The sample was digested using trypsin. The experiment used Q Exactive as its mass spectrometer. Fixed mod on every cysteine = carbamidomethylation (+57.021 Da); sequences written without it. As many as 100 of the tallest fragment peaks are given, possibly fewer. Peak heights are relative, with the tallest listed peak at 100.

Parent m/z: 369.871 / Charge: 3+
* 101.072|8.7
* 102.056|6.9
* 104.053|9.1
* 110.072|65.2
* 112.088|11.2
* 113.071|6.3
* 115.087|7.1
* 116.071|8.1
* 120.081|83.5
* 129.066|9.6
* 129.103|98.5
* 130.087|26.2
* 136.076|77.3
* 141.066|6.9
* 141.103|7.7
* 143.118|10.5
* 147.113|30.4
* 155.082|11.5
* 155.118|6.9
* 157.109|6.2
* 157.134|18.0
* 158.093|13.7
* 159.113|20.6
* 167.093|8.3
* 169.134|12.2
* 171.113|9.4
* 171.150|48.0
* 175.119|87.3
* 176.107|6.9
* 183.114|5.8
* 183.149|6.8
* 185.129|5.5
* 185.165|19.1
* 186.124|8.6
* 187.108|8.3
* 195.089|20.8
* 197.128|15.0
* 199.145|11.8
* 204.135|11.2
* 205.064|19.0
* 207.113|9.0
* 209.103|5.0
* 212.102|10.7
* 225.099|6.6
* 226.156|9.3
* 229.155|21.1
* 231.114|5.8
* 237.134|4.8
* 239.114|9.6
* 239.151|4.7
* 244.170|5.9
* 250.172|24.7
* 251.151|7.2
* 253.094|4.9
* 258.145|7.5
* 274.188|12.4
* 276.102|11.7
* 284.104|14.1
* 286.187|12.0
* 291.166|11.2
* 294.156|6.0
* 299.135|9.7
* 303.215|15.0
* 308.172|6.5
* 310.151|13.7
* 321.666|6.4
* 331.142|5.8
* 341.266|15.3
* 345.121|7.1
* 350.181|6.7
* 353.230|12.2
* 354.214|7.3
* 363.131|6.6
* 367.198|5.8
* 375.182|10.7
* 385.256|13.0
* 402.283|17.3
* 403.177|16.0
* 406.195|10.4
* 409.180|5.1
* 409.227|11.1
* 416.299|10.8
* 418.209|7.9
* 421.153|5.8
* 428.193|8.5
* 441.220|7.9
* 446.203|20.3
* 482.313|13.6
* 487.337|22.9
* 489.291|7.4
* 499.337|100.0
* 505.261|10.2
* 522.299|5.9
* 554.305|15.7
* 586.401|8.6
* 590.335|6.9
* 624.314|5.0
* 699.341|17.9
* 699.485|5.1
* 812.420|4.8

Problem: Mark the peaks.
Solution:
ion	m/z
M immonium	104.053
R-NH3 immonium	112.088
F immonium	120.081
y1-H2O	129.103
y1-NH3	130.087
b2-CH4SO	141.066
y1	147.113
b2	205.064
b3-CH4SO	212.102
y4^2	250.172
b3	276.102
y2-NH3	286.187
b4-CH4SO	299.135
y2	303.215
b4-H2O	345.121
int. PVR	353.230
b4	363.131
y3-NH3	385.256
y3	402.283
b5-CH4SO	446.203
y4-NH3	482.313
y4	499.337
p^2	554.305

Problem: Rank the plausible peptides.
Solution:
1. M(ox)GASFVPVRK (99%)

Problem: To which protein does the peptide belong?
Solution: adenine phosphoribosyltransferase (NCU02090, Q7SCM0), residues 124 to 133.

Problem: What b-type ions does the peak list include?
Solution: b2, b3 and b4.

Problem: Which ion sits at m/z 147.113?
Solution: m/z 147.113 is due to y1, that is, the last residue (K), charge 1+.

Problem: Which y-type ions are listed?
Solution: y1, y2, y3 and y4.